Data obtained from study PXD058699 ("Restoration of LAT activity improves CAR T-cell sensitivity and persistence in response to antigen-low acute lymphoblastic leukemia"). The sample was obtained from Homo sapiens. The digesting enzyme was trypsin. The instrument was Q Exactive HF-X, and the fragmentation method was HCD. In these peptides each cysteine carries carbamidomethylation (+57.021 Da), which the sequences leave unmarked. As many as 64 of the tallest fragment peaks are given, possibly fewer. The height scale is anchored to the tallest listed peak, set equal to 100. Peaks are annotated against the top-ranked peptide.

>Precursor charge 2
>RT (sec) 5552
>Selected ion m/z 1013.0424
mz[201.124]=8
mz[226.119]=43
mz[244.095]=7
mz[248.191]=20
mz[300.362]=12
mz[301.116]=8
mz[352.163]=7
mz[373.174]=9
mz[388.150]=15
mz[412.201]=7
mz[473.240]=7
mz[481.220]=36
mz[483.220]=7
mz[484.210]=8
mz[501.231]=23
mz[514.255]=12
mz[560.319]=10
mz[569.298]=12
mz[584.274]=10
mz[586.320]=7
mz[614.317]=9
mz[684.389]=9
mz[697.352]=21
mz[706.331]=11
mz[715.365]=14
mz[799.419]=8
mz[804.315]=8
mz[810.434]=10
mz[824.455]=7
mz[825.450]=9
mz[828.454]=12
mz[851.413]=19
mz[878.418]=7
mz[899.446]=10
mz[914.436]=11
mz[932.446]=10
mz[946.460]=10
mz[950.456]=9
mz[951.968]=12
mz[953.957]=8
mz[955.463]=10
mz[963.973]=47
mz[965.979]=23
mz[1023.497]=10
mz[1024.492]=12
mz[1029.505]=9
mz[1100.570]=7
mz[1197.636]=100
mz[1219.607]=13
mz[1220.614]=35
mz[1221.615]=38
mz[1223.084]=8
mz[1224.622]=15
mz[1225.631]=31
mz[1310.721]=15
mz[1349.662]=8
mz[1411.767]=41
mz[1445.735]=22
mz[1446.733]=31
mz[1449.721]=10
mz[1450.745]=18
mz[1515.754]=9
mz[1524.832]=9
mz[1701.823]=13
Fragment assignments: {"y(2) +PK(+4)": 248.191, "y(6)": 684.389, "y(7) +D": 799.419, "y(11)": 1197.636, "y(12) +L": 1310.721, "y(13) +T": 1411.767, "b(2) +LS": 201.124, "b(4) +GD": 373.174, "b(5) +Q": 501.231, "b(6) +I": 614.317, "b(7) +T": 715.365, "b(8) +L": 828.454, "b(5)-H2O": 483.220, "b(5)-NH3": 484.210, "b(7)-H2O": 697.352, "b(8)-H2O": 810.434, "a(5)": 473.240, "a(6)": 586.320, "int(GDQ)": 301.116, "int(SGDQ)": 388.150, "int(PTTVD)": 514.255}
Ranked matches:
1. LSGDQITLPTTVDYSSVPK(+4) (confident, 99%)
Modified residues: a SILAC label on K19
Formula: C89H141[2H]4N21O32
Theoretical neutral mass: 2024.0616 Da
Intensity explained: 36%
Protein match: Receptor-binding cancer antigen expressed on SiSo cells (EBAG9, O00559)
Taxon: Homo sapiens
Observed mass: 2024.070 Da
Stretches of unproven order: L1-S2, G3-D4, P9-V12, Y14-V17, P18-K19